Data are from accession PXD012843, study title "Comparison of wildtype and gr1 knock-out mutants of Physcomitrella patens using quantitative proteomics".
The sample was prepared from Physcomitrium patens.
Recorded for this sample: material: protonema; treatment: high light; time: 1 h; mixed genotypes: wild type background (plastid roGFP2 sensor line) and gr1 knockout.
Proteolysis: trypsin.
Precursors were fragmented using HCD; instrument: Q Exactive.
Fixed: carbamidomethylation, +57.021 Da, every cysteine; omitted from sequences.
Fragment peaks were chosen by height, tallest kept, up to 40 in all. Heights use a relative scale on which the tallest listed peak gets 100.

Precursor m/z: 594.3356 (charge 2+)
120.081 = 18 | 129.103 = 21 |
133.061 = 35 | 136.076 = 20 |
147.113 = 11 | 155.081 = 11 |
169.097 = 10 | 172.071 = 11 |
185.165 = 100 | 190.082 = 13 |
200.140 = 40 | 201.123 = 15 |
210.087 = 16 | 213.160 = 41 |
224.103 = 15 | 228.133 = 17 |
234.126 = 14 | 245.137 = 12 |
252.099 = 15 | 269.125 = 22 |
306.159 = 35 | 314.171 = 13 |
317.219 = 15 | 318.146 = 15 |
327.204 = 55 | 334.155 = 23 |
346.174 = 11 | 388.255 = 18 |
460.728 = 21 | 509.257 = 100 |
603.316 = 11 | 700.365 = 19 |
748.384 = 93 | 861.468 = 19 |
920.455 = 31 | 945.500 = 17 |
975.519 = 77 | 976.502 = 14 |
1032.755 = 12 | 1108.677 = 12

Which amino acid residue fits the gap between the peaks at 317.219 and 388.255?
It works out to 71.036, which fits alanine (A) (residue mass 71.037).

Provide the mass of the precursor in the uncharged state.
1186.657 Da, where the mass equals 2 times (m/z − 1.00728).

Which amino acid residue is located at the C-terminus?
Lysine, symbol K.

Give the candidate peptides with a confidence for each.
LVNLGSSEAGLK
Reliability: 0.99
Also possible: none

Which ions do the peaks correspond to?
147.113 is y1 +K, 317.219 is y3 +GL, 388.255 is y4 +A, 748.384 is y8, 861.468 is y9 +L, 975.519 is y10 +N, 213.160 is b2 +LV, 327.204 is b3 +N, 129.103 is y1-18, 185.165 is a2, 200.140 is NL-28 internal, 228.133 is NL internal

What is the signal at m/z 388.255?
Identity of m/z 388.255: y4 - the last 4 residues (AGLK), charge 1+.

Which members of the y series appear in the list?
y1, y3, y4, y8, y9 and y10.

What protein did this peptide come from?
4a-hydroxytetrahydrobiopterin dehydratase (LOC112293617, A9RE68), residues 129 to 140.

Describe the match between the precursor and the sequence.
Theoretical m/z = 594.3352, thus error = +0.8 ppm.